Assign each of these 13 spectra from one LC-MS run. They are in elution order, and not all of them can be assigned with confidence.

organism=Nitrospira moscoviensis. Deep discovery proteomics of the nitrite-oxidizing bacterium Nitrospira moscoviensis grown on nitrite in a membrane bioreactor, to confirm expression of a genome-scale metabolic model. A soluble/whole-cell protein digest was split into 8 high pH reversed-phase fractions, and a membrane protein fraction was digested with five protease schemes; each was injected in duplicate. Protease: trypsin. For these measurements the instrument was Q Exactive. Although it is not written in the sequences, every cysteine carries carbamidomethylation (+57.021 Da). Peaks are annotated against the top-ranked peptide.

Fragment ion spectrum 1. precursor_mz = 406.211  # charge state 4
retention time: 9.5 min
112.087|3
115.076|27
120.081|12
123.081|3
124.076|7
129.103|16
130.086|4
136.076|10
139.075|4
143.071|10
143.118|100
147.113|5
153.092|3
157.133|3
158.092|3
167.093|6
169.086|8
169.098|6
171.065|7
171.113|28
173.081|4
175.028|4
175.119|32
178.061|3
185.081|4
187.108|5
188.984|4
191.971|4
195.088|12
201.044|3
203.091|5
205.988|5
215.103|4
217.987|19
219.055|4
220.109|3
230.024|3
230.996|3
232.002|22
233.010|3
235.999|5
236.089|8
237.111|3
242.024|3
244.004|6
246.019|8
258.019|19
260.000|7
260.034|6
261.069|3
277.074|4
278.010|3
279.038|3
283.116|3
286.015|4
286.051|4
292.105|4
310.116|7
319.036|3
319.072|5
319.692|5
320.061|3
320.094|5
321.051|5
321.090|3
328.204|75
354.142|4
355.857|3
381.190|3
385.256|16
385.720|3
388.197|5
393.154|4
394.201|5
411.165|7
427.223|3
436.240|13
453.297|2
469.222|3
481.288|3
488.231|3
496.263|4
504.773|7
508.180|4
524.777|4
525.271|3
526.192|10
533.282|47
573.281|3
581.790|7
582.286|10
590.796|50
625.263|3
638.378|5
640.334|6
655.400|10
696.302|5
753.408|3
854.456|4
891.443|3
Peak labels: none
Peptide candidates: no peptide assigned

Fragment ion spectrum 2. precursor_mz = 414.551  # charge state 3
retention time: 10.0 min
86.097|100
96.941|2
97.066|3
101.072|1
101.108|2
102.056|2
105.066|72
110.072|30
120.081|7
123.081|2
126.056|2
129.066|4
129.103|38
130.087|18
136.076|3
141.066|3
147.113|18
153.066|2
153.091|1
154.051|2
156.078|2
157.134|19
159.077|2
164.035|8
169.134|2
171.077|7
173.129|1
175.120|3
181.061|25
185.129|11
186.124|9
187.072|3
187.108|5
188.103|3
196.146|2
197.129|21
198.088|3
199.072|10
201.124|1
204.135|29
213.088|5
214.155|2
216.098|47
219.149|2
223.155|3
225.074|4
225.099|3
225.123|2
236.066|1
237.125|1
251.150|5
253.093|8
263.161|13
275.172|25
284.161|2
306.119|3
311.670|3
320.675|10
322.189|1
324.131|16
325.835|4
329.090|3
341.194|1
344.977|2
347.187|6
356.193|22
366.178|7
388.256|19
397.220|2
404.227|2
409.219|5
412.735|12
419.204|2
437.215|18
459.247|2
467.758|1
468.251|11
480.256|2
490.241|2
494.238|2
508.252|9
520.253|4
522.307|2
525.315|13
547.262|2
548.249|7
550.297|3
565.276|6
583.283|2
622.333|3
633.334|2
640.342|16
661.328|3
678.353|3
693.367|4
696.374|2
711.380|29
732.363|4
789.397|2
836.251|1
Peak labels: none
Peptide candidates: unknown

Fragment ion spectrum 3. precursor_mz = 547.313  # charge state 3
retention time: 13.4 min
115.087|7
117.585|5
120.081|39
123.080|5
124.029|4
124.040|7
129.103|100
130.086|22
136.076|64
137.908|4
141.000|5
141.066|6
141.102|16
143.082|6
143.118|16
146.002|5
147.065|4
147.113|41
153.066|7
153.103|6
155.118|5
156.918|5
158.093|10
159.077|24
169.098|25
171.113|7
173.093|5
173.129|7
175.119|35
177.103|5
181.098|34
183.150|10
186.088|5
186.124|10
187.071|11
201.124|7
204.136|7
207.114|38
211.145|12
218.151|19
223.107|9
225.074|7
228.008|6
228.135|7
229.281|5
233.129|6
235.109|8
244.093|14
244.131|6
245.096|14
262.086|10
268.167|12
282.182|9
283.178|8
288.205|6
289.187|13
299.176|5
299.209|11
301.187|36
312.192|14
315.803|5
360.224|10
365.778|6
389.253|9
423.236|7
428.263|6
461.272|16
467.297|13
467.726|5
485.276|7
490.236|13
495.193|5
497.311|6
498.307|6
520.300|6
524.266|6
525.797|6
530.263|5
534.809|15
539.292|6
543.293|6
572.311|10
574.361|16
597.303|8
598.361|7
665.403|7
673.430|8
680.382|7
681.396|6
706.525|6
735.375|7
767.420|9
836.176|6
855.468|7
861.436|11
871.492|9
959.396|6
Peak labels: none
Peptide candidates: no reliable match

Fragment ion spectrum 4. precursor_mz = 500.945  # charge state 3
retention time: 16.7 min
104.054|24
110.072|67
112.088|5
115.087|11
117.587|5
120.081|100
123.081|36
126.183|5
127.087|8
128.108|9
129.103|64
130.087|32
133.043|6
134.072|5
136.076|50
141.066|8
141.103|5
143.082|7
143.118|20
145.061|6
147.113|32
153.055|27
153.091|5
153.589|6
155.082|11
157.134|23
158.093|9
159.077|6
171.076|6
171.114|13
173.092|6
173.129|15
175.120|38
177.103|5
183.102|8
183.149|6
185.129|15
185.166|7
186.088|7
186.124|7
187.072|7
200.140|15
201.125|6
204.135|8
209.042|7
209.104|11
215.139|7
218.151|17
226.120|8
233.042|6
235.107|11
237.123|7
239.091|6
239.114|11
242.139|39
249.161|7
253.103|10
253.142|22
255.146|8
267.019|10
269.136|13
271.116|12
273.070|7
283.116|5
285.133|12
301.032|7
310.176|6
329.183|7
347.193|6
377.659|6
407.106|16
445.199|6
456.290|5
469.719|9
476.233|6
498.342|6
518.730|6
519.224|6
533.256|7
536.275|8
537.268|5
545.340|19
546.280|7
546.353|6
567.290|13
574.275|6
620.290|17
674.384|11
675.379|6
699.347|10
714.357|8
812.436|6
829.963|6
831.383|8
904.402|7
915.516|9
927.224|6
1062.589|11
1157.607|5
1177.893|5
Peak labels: 120.081 = Imm-F; 110.072 = Imm-H; 129.103 = y1-H2O; 147.113 = y1; 130.087 = y1-NH3; 545.340 = y4; 173.129 = a2; 1062.589 = y9; 674.384 = y5; 915.516 = y8; 714.357 = b7; 329.183 = y5-NH3(2+); 201.125 = b2; 112.088 = Imm-R-NH3
Peptide candidates:
* VTTHFGAIELERK | good, 85%
PTMs: none
Chemical formula: C67H109N19O20
Bond coverage: 7 of 12
Looks chimeric with: IAHDTERDYFMSGEEAK, 4+, precursor 500.48. Ions: 185.129 = b2; 218.151 = y2; 347.193 = y3; 476.233 = y4; 533.256 = y5; 620.290 = y6

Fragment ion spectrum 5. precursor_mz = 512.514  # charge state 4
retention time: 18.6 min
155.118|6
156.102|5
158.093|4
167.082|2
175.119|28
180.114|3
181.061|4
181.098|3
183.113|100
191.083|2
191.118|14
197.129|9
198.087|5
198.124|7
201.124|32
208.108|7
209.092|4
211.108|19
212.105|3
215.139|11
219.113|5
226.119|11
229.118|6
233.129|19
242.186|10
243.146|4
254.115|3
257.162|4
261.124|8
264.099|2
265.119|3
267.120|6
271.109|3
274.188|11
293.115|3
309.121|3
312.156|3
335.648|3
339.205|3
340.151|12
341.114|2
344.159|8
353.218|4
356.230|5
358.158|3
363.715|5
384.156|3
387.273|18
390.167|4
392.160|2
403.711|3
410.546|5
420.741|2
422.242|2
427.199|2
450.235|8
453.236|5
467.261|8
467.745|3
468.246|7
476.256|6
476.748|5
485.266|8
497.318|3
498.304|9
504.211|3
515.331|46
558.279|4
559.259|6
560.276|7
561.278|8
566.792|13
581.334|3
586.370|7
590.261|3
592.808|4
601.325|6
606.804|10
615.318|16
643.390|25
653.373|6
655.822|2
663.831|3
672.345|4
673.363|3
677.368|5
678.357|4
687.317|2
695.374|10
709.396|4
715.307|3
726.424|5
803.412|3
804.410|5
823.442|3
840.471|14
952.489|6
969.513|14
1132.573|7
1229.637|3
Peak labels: none
Peptide candidates: no confident match

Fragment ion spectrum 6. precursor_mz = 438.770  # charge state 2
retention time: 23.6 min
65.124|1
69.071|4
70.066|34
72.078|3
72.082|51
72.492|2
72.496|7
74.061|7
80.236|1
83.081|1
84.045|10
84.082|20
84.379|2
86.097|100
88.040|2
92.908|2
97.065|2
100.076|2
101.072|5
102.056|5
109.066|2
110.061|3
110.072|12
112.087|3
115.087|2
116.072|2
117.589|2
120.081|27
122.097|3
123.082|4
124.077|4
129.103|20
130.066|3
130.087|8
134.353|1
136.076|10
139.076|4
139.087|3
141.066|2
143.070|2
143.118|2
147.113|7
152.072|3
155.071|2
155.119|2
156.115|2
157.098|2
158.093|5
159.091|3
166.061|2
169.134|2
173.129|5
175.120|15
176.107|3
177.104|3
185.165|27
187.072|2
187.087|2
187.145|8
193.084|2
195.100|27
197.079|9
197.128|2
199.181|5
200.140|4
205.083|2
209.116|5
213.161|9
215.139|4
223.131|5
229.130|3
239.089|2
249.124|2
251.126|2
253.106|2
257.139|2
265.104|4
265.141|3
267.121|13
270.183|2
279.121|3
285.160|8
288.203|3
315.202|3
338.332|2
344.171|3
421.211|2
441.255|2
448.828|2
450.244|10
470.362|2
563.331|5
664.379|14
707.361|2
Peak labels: 86.097 = Imm-L/I; 72.082 = Imm-V; 185.165 = a2; 120.081 = Imm-F; 664.379 = y6; 450.244 = y4; 213.161 = b2; 74.061 = Imm-T; 563.331 = y5; 112.087 = Imm-R-NH3; 229.130 = y2-NH3
Peptide candidates:
* VLTLGFRA | speculative, 25%

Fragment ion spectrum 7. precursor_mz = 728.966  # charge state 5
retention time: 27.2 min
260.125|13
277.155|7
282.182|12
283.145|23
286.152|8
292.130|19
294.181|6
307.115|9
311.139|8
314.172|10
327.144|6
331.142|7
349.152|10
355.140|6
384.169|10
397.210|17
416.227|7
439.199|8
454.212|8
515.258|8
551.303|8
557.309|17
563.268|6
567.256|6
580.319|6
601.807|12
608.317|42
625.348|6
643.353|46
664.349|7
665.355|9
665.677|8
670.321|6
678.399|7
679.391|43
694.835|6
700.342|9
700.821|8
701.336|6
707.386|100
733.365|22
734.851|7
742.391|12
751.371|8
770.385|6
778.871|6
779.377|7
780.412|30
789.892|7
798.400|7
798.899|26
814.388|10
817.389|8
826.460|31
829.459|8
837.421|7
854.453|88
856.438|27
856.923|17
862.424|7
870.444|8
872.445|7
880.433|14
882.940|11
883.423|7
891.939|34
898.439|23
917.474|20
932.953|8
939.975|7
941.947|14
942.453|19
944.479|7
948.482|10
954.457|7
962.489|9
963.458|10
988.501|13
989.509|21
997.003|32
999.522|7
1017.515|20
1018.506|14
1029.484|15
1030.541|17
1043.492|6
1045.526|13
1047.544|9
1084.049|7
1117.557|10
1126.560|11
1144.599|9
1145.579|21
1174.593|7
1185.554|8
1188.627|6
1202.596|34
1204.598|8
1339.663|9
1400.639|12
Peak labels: none
Peptide candidates: not identified

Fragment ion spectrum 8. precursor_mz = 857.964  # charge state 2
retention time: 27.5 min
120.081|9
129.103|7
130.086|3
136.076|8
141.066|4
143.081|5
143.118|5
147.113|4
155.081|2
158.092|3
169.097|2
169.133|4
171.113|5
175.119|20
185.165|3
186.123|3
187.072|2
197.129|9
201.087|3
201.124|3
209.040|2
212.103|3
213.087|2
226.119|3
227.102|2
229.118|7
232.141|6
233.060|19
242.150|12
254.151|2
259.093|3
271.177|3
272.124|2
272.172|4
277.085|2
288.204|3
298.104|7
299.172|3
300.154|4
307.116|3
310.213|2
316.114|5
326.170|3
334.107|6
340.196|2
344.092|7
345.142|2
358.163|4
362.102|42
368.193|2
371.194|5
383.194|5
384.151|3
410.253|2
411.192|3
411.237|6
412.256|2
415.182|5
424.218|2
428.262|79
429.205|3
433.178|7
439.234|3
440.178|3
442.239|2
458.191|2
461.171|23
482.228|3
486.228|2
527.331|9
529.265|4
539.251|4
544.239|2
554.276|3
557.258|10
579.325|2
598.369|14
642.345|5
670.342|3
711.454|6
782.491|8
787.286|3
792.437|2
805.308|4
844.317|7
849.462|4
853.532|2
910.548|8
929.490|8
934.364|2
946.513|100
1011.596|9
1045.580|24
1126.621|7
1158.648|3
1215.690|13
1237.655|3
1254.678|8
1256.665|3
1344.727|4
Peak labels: none
Peptide candidates: unidentified

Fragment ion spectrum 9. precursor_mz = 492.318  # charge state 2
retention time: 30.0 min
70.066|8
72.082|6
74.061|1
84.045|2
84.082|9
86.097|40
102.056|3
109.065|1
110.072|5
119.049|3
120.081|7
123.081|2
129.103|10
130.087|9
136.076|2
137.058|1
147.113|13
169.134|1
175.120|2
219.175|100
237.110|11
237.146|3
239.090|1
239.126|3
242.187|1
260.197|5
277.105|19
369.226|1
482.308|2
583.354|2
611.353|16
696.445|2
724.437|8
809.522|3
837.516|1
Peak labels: 86.097 = Imm-L/I; 147.113 = y1; 129.103 = y1-H2O; 130.087 = y1-NH3; 84.082 = Imm-K-NH3; 724.437 = b9; 72.082 = Imm-V; 260.197 = y2; 809.522 = a10; 696.445 = a9; 242.187 = y2-H2O; 837.516 = b10
Peptide candidates:
* AALGLAGVAIK | speculative, 25%

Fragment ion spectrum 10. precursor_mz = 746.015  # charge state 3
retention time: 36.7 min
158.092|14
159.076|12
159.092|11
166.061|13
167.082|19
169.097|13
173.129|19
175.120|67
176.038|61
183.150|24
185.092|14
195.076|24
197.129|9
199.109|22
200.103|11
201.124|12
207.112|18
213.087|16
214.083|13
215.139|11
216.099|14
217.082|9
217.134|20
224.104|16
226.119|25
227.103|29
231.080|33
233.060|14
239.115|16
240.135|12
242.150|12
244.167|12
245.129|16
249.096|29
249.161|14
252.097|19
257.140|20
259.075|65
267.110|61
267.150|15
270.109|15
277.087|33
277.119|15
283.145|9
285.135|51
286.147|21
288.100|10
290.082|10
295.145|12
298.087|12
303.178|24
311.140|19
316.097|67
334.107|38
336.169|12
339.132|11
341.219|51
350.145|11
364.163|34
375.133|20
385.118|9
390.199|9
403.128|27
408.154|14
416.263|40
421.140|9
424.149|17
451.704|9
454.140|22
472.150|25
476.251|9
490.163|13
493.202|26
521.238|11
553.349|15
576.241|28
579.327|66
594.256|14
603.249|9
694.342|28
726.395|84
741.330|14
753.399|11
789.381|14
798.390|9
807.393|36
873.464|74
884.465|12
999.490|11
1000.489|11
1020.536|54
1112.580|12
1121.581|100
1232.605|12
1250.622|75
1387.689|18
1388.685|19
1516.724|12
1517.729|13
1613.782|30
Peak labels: none
Peptide candidates: unassigned

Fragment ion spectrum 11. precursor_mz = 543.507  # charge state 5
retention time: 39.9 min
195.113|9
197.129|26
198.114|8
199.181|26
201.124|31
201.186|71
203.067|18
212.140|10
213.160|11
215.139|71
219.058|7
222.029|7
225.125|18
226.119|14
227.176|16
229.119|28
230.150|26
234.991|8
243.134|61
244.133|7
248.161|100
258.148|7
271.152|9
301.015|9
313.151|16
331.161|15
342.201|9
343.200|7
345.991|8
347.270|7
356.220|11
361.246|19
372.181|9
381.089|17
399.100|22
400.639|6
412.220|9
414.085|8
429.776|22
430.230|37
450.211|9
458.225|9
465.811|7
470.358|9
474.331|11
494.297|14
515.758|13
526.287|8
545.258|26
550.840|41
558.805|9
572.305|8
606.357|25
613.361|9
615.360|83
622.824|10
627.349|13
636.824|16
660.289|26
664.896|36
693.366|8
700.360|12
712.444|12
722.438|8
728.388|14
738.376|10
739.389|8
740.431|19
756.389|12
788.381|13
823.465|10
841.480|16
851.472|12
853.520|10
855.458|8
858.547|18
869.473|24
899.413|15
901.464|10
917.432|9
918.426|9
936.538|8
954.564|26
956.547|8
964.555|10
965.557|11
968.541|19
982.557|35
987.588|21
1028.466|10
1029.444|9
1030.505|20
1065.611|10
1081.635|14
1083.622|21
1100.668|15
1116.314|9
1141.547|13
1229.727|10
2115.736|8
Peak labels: none
Peptide candidates: unknown

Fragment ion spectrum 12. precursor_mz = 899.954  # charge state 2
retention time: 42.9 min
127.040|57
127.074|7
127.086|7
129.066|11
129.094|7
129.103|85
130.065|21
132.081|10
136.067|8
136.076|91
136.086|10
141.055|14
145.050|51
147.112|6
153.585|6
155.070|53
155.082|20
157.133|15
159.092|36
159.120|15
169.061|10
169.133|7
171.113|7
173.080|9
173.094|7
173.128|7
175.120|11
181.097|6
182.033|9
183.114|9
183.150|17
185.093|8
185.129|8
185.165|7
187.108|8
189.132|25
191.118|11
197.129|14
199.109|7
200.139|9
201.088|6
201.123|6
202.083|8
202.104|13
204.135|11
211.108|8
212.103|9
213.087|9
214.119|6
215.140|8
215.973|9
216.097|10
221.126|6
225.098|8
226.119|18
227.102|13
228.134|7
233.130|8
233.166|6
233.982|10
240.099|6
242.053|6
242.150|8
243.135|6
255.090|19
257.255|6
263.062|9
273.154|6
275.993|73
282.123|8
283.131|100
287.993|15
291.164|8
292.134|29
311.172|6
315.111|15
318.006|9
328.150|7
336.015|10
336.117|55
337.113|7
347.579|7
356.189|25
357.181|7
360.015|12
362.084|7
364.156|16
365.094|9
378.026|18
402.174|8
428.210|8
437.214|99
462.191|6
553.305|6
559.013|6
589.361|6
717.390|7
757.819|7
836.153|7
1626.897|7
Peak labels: none
Peptide candidates: unidentified

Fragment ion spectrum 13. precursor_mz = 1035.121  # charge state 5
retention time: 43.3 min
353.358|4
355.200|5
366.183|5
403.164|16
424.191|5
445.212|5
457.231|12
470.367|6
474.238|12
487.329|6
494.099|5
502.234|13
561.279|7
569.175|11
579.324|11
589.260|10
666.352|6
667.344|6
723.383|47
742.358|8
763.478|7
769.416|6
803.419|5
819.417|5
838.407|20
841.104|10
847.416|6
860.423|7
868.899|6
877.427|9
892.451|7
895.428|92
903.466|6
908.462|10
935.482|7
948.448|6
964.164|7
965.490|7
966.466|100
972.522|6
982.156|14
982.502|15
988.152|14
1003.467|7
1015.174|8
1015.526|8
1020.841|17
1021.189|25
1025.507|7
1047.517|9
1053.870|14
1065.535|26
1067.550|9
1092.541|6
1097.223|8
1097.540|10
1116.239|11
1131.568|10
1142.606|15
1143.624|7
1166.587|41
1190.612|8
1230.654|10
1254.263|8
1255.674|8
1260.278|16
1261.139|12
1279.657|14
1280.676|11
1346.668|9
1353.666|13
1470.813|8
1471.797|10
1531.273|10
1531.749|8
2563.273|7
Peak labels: none
Peptide candidates: unassigned